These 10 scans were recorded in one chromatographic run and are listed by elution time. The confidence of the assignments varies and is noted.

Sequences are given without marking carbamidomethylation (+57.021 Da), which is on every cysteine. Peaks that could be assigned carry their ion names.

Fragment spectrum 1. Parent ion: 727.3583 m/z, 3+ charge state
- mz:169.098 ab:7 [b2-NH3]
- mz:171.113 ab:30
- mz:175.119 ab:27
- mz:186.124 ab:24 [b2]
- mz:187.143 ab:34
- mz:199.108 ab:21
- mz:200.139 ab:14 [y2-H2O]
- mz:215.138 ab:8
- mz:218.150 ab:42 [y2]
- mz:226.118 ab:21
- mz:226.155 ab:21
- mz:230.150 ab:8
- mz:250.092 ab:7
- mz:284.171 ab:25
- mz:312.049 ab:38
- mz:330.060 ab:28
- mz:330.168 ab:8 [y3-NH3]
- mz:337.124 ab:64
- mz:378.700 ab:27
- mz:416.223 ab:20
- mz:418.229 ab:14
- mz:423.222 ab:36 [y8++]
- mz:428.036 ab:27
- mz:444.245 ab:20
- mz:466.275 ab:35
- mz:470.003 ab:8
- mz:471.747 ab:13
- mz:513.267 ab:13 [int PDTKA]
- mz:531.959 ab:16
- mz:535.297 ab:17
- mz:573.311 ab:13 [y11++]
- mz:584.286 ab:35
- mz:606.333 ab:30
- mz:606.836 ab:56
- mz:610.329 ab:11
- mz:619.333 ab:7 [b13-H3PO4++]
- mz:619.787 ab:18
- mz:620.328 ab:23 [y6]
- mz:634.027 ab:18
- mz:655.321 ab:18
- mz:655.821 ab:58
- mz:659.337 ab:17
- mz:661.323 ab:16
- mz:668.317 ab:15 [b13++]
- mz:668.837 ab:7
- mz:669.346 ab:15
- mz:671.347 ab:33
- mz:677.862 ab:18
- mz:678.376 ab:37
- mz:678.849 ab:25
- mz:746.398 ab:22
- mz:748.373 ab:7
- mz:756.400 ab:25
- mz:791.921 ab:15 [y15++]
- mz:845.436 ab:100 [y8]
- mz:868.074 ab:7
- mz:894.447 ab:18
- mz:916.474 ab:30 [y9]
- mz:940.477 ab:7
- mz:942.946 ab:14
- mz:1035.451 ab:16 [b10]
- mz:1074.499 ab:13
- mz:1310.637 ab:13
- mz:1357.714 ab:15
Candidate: GKSASS(ph)PKPDTKAPQATTEAK
Match confidence: 35%
Close rivals: GKS(ph)ASSPKPDTKAPQATTEAK, probability 30%; GKSAS(ph)SPKPDTKAPQATTEAK, probability 20%
From protein: BM88 antigen (EGK_05829, A0A8J8Y4J7); Neutral mass: 2179.053 Da

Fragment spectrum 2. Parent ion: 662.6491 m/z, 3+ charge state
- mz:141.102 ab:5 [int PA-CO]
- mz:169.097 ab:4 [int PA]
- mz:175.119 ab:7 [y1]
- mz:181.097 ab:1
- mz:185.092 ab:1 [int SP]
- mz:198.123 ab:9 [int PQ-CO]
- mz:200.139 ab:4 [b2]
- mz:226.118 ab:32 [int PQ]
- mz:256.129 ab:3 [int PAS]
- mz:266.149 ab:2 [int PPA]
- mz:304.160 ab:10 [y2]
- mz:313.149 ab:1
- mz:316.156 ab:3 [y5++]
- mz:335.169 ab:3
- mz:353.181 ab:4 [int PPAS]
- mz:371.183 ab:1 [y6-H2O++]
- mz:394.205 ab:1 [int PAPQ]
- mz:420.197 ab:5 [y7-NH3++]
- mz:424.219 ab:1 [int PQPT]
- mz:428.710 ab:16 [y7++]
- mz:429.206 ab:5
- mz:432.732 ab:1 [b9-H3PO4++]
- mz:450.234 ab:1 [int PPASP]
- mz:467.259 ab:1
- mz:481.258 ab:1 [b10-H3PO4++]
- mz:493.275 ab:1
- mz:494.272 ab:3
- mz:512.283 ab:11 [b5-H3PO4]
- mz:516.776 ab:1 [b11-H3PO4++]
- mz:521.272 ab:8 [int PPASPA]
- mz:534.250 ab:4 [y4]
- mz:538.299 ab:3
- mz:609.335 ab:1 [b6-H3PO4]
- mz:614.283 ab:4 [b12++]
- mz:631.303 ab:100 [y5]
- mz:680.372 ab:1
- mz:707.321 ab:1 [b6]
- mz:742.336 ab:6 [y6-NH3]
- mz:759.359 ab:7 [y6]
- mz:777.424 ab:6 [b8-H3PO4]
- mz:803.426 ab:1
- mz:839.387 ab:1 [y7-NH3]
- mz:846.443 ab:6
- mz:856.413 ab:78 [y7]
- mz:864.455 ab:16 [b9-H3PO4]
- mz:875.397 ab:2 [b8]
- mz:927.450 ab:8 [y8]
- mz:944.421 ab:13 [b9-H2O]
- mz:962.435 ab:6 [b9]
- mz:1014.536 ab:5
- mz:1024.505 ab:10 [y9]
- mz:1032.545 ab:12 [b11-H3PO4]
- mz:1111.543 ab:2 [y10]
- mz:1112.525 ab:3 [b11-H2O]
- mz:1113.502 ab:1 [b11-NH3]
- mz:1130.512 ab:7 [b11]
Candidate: AKTQT(ph)PPASPAPQPTEER
Match confidence: 85%
Close rivals: AKT(ph)QTPPASPAPQPTEER, probability 10%
PTMs: phosphorylation on T5; Backbone bonds with an ion: 11 of 17; From protein: Src substrate cortactin (CTTN, A0A1D5RDP4); Neutral mass: 1984.925 Da

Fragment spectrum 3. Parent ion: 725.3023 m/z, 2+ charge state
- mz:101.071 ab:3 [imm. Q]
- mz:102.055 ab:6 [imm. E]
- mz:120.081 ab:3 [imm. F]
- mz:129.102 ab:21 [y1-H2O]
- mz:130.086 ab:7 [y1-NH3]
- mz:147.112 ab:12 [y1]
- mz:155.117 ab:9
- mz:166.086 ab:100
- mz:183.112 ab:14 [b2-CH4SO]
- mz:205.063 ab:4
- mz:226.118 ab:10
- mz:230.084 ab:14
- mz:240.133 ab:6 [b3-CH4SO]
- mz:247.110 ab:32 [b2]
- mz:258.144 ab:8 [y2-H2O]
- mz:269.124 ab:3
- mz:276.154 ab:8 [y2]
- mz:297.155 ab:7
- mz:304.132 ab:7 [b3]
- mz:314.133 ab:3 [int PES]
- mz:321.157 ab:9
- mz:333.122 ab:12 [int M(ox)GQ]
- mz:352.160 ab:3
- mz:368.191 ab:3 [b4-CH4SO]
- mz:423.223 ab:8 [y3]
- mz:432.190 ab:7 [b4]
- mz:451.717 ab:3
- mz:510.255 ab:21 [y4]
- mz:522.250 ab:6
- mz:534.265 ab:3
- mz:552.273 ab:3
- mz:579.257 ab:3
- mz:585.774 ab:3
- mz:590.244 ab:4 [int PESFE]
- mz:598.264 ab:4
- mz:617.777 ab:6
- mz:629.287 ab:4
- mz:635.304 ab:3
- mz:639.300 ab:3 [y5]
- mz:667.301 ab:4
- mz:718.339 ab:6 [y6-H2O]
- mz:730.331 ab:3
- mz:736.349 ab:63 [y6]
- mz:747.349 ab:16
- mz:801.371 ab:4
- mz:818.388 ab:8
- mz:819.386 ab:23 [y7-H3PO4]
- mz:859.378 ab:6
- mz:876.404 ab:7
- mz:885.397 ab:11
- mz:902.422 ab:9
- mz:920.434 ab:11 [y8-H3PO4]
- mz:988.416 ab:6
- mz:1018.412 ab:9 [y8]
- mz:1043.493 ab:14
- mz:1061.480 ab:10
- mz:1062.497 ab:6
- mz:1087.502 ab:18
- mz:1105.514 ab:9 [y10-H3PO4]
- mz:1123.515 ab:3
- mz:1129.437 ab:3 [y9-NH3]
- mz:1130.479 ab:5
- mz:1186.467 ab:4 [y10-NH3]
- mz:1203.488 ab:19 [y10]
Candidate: VM(ox)GQTT(ph)PESFEK
Match confidence: 90%
Close rivals: VM(ox)GQT(ph)TPESFEK, probability 5%
PTMs: oxidation on M2 and phosphorylation on T6; Backbone bonds with an ion: 9 of 11; Neutral mass: 1448.590 Da

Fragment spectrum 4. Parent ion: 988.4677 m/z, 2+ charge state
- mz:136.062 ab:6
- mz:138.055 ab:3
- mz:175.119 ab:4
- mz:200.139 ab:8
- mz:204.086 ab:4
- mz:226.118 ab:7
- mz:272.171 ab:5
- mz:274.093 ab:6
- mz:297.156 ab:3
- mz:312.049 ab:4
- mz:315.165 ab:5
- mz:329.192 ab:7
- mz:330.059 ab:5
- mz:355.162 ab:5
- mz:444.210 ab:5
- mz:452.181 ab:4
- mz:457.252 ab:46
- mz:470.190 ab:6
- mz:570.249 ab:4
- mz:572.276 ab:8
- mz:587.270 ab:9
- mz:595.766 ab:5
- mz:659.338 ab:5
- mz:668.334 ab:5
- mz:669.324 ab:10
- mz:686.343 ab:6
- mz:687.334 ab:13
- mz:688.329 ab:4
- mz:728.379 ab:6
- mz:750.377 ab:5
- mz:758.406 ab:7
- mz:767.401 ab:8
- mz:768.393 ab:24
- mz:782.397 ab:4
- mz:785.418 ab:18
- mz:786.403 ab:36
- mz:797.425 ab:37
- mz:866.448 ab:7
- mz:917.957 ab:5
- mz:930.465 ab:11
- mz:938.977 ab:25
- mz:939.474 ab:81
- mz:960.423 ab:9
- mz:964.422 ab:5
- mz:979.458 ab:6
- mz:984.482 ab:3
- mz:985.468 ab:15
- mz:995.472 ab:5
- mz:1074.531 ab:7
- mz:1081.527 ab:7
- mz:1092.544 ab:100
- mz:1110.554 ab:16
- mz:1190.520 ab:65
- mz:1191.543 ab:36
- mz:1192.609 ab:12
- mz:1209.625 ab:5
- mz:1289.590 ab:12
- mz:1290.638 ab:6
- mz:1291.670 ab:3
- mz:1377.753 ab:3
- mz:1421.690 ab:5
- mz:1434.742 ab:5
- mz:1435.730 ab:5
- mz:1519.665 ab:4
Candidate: unassigned
Neutral mass: 1974.921 Da

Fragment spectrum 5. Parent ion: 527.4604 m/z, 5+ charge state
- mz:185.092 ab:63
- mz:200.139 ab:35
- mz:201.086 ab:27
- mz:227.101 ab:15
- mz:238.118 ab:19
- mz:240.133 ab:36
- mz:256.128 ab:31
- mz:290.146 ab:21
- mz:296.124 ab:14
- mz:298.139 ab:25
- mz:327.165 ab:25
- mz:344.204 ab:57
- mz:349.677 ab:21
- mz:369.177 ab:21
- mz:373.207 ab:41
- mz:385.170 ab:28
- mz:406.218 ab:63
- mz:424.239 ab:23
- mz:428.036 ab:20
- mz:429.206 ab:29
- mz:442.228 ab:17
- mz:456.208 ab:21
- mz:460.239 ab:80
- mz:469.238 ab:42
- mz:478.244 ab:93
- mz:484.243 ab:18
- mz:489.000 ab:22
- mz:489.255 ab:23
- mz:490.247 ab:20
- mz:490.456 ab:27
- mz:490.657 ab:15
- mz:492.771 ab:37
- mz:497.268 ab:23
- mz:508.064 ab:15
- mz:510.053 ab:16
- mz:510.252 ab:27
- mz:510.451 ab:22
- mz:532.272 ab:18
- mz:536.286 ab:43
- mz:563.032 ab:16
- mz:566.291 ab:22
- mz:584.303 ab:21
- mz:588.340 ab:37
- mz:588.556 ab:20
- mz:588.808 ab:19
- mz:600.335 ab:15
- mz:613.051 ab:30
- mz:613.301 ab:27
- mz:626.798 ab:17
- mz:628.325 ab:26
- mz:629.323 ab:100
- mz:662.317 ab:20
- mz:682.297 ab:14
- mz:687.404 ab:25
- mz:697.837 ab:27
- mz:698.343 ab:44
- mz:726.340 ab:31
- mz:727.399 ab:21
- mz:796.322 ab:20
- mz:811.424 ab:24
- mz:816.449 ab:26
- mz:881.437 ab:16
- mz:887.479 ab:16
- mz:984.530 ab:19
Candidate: not identified
Neutral mass: 2632.266 Da

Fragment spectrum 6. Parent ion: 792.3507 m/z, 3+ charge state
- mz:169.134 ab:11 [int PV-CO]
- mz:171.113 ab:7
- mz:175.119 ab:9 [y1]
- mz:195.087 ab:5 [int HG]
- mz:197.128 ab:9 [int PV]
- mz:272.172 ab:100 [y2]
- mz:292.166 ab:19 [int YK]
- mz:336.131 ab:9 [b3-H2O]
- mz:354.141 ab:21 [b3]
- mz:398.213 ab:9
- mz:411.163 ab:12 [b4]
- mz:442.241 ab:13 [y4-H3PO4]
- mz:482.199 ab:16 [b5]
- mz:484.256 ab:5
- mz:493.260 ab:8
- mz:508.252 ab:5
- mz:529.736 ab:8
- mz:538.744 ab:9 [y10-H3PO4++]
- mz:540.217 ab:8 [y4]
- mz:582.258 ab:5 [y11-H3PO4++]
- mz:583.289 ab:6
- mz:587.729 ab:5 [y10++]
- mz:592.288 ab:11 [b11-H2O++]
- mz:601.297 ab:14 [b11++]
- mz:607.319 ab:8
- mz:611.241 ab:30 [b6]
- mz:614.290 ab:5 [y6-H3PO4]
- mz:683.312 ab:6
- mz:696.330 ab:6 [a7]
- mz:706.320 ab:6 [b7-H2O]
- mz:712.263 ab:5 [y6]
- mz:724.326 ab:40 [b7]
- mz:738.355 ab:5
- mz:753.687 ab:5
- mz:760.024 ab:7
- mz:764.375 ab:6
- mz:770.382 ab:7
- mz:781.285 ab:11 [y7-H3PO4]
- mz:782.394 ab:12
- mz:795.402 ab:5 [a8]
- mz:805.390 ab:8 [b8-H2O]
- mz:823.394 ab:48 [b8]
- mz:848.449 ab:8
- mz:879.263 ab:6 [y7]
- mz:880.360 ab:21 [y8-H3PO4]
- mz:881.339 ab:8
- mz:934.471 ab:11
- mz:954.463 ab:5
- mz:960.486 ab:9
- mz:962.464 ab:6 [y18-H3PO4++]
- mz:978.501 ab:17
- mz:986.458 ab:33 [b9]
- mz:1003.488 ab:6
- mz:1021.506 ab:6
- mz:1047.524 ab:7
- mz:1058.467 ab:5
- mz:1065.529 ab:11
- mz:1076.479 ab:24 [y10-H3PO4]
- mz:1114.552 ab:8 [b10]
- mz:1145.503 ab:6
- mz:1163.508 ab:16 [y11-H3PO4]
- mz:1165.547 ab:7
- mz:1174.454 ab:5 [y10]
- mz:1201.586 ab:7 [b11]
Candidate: TDHGAEIVYKSPVVS(ph)GDTS(ph)PR
Match confidence: 95%
Close rivals: none
PTMs: phosphorylation on S15 and phosphorylation on S19; Backbone bonds with an ion: 14 of 20; Neutral mass: 2374.030 Da

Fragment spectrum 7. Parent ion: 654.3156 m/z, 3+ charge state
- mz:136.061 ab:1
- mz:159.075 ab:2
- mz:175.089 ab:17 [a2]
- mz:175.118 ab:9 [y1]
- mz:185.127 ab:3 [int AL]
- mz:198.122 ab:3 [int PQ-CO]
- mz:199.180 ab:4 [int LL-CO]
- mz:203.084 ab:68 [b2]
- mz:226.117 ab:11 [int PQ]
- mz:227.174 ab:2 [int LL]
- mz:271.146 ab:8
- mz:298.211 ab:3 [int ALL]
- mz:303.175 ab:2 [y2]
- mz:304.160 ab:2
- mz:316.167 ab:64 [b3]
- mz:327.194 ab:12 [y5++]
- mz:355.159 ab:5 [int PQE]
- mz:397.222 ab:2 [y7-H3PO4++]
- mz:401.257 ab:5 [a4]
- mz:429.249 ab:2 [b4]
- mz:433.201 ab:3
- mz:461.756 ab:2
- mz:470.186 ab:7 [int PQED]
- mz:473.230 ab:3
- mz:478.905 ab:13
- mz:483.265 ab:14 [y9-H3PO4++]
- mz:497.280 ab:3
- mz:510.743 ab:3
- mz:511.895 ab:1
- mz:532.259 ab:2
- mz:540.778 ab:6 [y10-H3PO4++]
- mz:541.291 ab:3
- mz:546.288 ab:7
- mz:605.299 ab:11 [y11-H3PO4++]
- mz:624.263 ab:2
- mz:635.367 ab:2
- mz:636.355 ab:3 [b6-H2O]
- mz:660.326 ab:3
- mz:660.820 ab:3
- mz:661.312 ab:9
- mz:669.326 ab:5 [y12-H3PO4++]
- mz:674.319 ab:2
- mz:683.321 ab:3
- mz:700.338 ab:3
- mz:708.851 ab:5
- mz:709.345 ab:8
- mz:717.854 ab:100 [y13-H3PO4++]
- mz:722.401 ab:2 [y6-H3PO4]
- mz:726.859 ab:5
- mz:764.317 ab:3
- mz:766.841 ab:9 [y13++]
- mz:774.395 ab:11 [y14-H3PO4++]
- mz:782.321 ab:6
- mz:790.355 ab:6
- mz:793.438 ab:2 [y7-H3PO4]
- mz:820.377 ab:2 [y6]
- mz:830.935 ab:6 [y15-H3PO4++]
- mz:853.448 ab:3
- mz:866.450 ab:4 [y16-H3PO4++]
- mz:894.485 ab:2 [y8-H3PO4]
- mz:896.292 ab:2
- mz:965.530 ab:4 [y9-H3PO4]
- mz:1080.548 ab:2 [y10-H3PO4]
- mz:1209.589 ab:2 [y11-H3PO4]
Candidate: MALLPQEDATAS(ph)PPRQR
Match confidence: 99%
Close rivals: none
PTMs: phosphorylation on S12; Backbone bonds with an ion: 7 of 16; Neutral mass: 1959.925 Da

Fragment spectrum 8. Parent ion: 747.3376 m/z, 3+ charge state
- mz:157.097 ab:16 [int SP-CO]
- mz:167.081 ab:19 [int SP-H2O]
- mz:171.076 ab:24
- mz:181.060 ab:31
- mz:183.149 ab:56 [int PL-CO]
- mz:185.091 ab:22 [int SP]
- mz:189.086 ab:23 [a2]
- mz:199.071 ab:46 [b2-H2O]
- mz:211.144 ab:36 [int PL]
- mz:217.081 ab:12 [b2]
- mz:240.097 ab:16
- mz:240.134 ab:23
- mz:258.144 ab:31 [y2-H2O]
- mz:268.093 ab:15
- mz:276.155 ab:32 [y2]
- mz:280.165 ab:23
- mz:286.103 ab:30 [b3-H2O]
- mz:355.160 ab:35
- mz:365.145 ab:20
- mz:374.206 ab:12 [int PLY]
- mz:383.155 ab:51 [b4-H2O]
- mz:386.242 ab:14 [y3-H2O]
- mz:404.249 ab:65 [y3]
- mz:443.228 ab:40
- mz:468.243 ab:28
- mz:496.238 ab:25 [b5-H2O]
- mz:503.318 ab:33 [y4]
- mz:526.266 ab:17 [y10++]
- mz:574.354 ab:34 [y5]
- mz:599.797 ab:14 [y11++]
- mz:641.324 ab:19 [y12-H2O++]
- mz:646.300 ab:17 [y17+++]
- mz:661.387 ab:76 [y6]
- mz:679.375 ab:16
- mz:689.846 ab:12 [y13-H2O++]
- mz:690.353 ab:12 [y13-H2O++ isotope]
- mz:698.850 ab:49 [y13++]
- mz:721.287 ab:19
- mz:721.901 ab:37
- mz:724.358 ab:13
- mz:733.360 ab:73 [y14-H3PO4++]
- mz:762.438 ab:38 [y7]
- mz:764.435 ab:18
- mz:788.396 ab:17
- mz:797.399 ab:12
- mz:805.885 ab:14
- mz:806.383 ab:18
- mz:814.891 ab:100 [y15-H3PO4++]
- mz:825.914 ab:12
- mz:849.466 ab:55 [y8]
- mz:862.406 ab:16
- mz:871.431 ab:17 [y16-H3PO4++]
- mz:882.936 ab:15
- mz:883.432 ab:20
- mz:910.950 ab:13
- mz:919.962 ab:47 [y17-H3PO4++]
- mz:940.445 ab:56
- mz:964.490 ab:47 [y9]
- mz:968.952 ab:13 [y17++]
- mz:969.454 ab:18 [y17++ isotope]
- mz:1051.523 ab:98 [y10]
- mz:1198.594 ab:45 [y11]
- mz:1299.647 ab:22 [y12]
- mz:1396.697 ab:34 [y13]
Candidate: ESSPLYS(ph)PTFSDSTSAVKEK
Match confidence: 99%
Close rivals: none
PTMs: phosphorylation on S7; Backbone bonds with an ion: 14 of 19; Neutral mass: 2238.991 Da

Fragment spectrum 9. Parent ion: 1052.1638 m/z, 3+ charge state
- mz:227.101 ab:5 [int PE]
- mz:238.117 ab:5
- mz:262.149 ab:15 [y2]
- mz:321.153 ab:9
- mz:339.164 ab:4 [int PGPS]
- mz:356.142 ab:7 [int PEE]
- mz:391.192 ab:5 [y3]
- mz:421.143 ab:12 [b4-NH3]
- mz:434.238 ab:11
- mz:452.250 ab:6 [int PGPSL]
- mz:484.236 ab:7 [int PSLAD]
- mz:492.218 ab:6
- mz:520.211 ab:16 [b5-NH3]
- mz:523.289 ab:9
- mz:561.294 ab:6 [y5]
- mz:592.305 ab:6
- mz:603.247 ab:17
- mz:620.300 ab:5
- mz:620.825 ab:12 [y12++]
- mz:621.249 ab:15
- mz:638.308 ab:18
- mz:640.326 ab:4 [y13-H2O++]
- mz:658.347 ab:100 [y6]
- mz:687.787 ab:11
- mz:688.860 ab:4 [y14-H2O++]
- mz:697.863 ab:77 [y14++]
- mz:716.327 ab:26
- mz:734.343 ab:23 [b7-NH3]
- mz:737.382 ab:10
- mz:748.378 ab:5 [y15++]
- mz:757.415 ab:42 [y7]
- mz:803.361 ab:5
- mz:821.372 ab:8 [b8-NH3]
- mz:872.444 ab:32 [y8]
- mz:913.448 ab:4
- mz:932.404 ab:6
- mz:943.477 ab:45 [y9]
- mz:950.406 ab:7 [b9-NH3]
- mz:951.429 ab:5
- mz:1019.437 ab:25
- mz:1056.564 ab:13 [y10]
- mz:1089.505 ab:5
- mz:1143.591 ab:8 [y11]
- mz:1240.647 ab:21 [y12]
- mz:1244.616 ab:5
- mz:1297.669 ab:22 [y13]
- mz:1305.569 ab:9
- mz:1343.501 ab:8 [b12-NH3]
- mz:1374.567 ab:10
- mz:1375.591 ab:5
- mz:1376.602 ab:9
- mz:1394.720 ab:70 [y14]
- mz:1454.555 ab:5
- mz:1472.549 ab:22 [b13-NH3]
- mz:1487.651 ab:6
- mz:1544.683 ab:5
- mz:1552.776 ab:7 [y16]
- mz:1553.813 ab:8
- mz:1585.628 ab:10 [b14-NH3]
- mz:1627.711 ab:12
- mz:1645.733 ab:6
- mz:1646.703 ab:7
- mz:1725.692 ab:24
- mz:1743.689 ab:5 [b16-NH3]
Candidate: ENGHVTISES(ph)PEELGTPGPSLADVPGLESR
Match confidence: 70%
Close rivals: ENGHVTIS(ph)ESPEELGTPGPSLADVPGLESR, probability 10%; other, probability 20%
Neutral mass: 3153.470 Da

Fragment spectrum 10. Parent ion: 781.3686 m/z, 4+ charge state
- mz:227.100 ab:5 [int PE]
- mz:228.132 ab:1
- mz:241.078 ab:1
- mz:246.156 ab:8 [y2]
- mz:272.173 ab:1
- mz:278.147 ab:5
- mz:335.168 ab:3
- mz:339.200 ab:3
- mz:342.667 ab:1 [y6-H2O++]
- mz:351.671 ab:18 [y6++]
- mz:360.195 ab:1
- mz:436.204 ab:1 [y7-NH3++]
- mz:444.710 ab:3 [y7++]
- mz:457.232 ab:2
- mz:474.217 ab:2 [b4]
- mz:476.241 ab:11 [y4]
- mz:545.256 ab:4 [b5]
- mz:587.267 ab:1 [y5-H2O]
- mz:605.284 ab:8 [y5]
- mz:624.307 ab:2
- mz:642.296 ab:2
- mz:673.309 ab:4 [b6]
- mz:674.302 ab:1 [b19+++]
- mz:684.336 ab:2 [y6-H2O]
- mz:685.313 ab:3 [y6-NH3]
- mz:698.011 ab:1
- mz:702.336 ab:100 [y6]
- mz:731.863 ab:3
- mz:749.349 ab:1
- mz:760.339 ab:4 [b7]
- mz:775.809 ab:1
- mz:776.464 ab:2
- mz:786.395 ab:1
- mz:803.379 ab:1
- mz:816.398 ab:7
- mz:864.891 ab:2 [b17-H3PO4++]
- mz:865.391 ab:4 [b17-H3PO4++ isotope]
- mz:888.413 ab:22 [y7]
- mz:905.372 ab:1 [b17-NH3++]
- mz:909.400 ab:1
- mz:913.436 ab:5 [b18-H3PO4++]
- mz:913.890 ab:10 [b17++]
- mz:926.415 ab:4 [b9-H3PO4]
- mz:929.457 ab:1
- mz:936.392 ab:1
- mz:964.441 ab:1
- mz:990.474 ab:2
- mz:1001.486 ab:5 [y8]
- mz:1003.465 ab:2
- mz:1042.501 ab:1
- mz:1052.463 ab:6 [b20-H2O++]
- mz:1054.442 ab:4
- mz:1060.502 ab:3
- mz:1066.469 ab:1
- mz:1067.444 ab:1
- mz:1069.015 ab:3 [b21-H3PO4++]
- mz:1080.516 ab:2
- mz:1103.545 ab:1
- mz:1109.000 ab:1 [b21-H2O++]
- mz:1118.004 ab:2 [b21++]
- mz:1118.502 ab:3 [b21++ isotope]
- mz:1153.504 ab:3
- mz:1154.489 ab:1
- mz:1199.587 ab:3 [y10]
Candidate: SEKEAQSPS(ph)PPHPVSMGPPTLWPETEAR
Match confidence: 65%
Close rivals: SEKEAQSPSPPHPVS(ph)MGPPTLWPETEAR, probability 20%; other, probability 15%
From protein: Microtubule-associated protein 1A (MAP1A, H9Z8Z8); Neutral mass: 3121.445 Da

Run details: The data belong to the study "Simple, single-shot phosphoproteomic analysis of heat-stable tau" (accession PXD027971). The study covers Macaca mulatta and Rattus norvegicus. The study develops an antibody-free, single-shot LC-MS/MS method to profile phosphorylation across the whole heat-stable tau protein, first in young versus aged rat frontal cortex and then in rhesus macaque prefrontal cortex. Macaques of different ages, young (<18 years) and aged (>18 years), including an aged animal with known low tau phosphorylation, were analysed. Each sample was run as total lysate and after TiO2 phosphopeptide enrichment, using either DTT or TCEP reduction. Conditions of this sample: material: dorsolateral prefrontal cortex; time: 28.6 years of age; age group: aged; extract: heat-stable fraction, TiO2 phosphopeptide enrichment. The protease here was trypsin. Data acquired on Q Exactive.